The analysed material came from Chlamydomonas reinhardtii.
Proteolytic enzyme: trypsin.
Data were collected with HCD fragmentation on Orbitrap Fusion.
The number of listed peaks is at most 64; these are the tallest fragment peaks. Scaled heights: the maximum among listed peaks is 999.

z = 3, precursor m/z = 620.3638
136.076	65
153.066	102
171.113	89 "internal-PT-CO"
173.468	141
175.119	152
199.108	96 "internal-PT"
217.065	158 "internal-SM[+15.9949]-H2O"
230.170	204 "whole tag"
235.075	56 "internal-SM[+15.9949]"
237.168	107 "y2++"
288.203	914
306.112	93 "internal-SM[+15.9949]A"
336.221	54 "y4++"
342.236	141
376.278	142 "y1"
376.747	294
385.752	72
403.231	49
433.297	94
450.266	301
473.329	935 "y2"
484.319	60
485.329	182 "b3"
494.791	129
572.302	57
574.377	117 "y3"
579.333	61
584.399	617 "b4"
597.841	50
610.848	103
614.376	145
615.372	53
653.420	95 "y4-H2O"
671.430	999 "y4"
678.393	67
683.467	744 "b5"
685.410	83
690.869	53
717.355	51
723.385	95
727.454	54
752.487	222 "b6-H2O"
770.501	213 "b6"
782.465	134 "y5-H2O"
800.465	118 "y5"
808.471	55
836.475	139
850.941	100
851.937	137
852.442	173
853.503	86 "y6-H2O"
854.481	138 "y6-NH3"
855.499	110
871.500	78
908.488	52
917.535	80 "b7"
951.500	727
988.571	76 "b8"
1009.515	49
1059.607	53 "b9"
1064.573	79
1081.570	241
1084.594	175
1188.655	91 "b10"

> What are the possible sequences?
- [+229.1629]-AALVVSM[+15.9949]AAEPTPK[+229.1629]: 0.99

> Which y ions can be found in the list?
y1, y2, y3, y4 and y5.

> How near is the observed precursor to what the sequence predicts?
By calculation the m/z is 620.3619, which means an error of +3.0 ppm.